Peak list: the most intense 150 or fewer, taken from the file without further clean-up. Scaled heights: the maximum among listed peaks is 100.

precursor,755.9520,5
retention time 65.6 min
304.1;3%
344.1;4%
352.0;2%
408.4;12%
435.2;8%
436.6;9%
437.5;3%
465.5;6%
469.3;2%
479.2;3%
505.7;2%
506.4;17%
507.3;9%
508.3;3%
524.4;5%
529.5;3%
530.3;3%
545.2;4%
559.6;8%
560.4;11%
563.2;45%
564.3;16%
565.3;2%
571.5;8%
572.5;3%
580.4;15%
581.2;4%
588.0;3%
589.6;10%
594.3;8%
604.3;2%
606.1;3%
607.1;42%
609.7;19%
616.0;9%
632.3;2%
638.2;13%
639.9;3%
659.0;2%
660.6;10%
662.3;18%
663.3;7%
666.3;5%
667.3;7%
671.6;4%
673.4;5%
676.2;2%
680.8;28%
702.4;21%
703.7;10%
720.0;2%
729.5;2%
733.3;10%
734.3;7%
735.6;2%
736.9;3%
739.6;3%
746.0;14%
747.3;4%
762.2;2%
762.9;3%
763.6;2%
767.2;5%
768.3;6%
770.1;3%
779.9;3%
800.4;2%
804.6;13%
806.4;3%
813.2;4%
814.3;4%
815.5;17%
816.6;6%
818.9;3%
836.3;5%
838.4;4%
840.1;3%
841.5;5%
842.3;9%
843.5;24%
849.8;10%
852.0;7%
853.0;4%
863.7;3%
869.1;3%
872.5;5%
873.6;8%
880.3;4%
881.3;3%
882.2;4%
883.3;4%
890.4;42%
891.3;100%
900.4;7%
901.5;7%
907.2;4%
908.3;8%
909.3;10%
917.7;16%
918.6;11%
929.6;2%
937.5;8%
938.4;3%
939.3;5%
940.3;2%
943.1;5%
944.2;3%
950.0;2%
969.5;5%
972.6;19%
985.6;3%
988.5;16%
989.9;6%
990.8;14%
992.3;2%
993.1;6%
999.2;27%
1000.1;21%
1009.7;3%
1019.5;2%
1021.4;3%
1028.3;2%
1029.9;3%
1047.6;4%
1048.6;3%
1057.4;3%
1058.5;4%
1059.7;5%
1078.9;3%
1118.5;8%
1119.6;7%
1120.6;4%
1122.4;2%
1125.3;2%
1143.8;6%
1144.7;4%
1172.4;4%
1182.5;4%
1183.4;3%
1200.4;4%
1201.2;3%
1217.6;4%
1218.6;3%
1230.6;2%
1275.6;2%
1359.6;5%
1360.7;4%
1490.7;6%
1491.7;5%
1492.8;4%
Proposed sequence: [+229.1629]-AGC[+57.0215]ALLGGETAEMPDMYPPGEYDLAGFAVGAMER
Confidence: 90%
Mods: a TMT 6/10/11-plex tag on the N-terminus and carbamidomethylation on C3 | Calculated monoisotopic mass: 3774.7241 Da | Mass error: -0.1 ppm | Bonds covered: 16 of 33 | Source protein: Trifunctional purine biosynthetic protein adenosine-3 (GART, P22102) | Residues: 562-595 | Measured neutral mass: 3774.724 Da | Stretches of unproven order: A1-L5, E12-M13, P14-Y17, P18-A25, G26-F27, E33-R34
Labelled peaks: 304.1 (y2); 408.4 (b6^2); 435.2 (y3); 506.4 (y4); 545.2 (y5-H2O); 563.2 (y5); 564.3 (y5 13C); 580.4 (b10^2); 616.0 (b11^2); 662.3 (y6); 663.3 (y6 13C); 702.4 (b5); 733.3 (y7); 746.0 (b13^2); 815.5 (b6); 816.6 (b6 13C); 872.5 (b7); 890.4 (y17^2); 929.6 (b8); 937.5 (y9); 938.4 (y9 13C); 999.2 (b17^2); 1058.5 (b9); 1230.6 (b11); 1490.7 (b13); 1491.7 (b13 13C)

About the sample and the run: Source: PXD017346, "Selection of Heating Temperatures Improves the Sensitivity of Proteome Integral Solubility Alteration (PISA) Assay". The specimen is from Homo sapiens. Lysates reduced (TCEP), alkylated (iodoacetamide), SP3 on-bead Lys-C/trypsin digestion, TMT labelling, pooling, high-pH reversed-phase fractionation into 24 fractions; LC-MS/MS with FAIMS on Orbitrap Fusion. Proteins were digested with trypsin. Run on Orbitrap Fusion, fragmented with CID. Fragment tolerance: 0.5 m/z.